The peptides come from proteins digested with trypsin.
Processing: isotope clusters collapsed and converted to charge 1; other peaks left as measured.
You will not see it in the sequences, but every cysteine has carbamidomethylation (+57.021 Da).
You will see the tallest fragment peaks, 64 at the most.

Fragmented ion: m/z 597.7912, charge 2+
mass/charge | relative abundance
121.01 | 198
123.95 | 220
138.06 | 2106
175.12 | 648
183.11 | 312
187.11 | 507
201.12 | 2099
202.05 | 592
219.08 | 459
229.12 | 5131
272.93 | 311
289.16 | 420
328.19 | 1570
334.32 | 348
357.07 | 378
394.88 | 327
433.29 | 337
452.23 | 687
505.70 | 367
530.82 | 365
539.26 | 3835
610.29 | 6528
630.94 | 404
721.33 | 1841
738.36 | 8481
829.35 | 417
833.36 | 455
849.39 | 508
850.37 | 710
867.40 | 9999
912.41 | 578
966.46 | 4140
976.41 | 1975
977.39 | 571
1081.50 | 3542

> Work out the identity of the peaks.
175.12,y1
289.16,y2
452.23,y3
539.26,y4
610.29,y5
738.36,y6
867.40,y7
966.46,y8
1081.50,y9
229.12,b2
328.19,b3
721.33,y6-NH3
849.39,y7-H2O
850.37,y7-NH3
201.12,a2

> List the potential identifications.
LDVEQASYNR (99%)

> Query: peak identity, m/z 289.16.
The identity of the m/z 289.16 peak is y2: the last 2 residues (NR), charge 1+.